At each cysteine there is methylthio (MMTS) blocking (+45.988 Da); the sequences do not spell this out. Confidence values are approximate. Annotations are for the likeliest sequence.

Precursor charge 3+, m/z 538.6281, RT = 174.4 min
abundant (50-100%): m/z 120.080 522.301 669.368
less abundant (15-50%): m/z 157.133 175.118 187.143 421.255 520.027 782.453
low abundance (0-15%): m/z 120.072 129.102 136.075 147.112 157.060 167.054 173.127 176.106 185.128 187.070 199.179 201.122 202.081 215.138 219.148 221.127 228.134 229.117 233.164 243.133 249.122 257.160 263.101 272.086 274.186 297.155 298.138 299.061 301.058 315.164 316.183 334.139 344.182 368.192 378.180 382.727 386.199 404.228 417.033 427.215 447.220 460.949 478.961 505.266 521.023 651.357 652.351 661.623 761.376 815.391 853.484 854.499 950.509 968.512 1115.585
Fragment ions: 175.12 -> y1 +R; 274.19 -> y2 +V; 421.26 -> y3 +F; 522.30 -> y4 +T; 669.37 -> y5 +F; 782.45 -> y6 +L; 853.48 -> y7 +A; 968.51 -> y8 +D; 1115.59 -> y9 +F; 185.13 -> b2 +AL; 386.20 -> b4 +NS; 761.38 -> b7 +LFD; 257.16 -> y2-NH3; 404.23 -> y3-NH3; 651.36 -> y5-H2O; 382.73 -> y6-H2O++; 950.51 -> y8-H2O; 368.19 -> b4-H2O; 815.39 -> b8-NH3; 157.13 -> a2; 173.13 -> internal-SL-CO; 187.07 -> internal-DA; 201.12 -> internal-SL; 202.08 -> internal-NS; 221.13 -> internal-FT-CO; 228.13 -> internal-LN; 249.12 -> internal-FT; 263.10 -> internal-FD; 297.16 -> internal-LNS-H2O; 315.16 -> internal-LNS; 334.14 -> internal-FDA; 447.22 -> internal-LFDA; 120.08 -> Imm-F
Peptide: ALNSLFDALFTFVR (almost certain, 99%)
Modified residues: none
Error: +0.7 ppm
Matched intensity: 73%
Bonds covered: 11 of 13
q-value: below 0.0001
Protein match: Isoleucine--tRNA ligase, cytoplasmic (ILS1, P09436)
Protein positions: 754-767
Protein's organism: Saccharomyces cerevisiae
Neutral mass: 1612.862 Da

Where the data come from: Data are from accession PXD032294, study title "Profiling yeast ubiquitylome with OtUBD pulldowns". The sample was sourced from Saccharomyces cerevisiae. The study tests an affinity resin built from a high-affinity ubiquitin-binding domain (OtUBD) for enriching ubiquitylated proteins from budding yeast lysates. One experiment compares OtUBD resin with a control resin under native and denaturing lysis. A second compares OtUBD-enriched ubiquitylomes of wild-type yeast with E3 ligase deletion strains (bre1Δ, pib1Δ) by label-free quantitation. Sample conditions: material: whole cell lysate, affinity pulldown eluate; medium: YPD; time: mid-exponential phase. Digestion enzyme: trypsin. Mass spectrometer used: Q Exactive.